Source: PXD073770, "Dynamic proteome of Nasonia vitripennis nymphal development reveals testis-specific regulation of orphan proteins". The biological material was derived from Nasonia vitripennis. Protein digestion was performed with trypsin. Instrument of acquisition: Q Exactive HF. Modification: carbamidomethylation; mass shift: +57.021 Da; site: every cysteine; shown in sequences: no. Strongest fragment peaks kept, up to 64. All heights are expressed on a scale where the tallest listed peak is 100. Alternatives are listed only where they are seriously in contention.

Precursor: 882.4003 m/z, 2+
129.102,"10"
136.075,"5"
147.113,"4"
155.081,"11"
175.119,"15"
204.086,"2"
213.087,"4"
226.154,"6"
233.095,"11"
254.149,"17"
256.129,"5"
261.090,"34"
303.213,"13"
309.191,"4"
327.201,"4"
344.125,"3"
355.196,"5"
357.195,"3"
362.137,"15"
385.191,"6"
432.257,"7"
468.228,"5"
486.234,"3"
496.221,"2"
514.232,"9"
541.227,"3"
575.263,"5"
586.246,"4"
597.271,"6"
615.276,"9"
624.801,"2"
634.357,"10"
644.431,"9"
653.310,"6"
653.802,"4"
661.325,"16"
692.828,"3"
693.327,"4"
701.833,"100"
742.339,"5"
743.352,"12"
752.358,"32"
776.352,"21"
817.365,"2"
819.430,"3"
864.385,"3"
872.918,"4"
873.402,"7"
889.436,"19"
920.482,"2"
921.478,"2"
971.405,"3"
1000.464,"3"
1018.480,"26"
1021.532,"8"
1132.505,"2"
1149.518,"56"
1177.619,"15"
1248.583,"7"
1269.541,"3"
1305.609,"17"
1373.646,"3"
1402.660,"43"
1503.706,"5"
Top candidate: METPGVMEIDNDEKR
Match probability: 0.99
Molecular formula: C71H118N20O28S2
Calculated mass: 1762.7866 Da
Error: -0.3 ppm
Backbone bonds with an ion: 12 of 14
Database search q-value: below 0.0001
Observed mass: 1762.786 Da
Residues whose order the peaks leave open: M1-E2, N11-D12
Assigned peaks:
129.102,"10" (?)
136.075,"5" (?)
147.113,"4" (?)
155.081,"11" (int(PG))
175.119,"15" (y1)
204.086,"2" (?)
213.087,"4" (?)
226.154,"6" (?)
233.095,"11" (a2)
254.149,"17" (int(PGV))
256.129,"5" (int(TPG))
261.090,"34" (b2)
303.213,"13" (y2)
309.191,"4" (?)
327.201,"4" (?)
344.125,"3" (b3-H2O)
355.196,"5" (int(TPGV))
357.195,"3" (?)
362.137,"15" (b3)
385.191,"6" (int(PGVM))
432.257,"7" (y3)
468.228,"5" (?)
486.234,"3" (?)
496.221,"2" (?)
514.232,"9" (int(PGVME))
541.227,"3" (?)
575.263,"5" (y9^2)
586.246,"4" (?)
597.271,"6" (b6-H2O)
615.276,"9" (b6)
624.801,"2" (y10^2)
634.357,"10" (?)
644.431,"9" (?)
653.310,"6" (y11^2)
653.802,"4" (?)
661.325,"16" (y5)
692.828,"3" (y12-H2O^2)
693.327,"4" (y12-NH3^2)
701.833,"100" (y12^2)
742.339,"5" (?)
743.352,"12" (y13-H2O^2)
752.358,"32" (y13^2)
776.352,"21" (y6)
817.365,"2" (?)
819.430,"3" (?)
864.385,"3" (?)
872.918,"4" (?)
873.402,"7" (precursor-H2O^2)
889.436,"19" (y7)
920.482,"2" (?)
921.478,"2" (?)
971.405,"3" (?)
1000.464,"3" (y8-H2O)
1018.480,"26" (y8)
1021.532,"8" (?)
1132.505,"2" (?)
1149.518,"56" (y9)
1177.619,"15" (?)
1248.583,"7" (y10)
1269.541,"3" (?)
1305.609,"17" (y11)
1373.646,"3" (?)
1402.660,"43" (y12)
1503.706,"5" (y13)
Probably mixed in: GGEENVGVTTGQPNLYK [z=2] - 147.11 = y1 | 586.25 = b6 | 634.36 = y5 | 742.34 = b8 | 819.43 = y7 | 920.48 = y8 | 1021.53 = y9 | 1177.62 = y11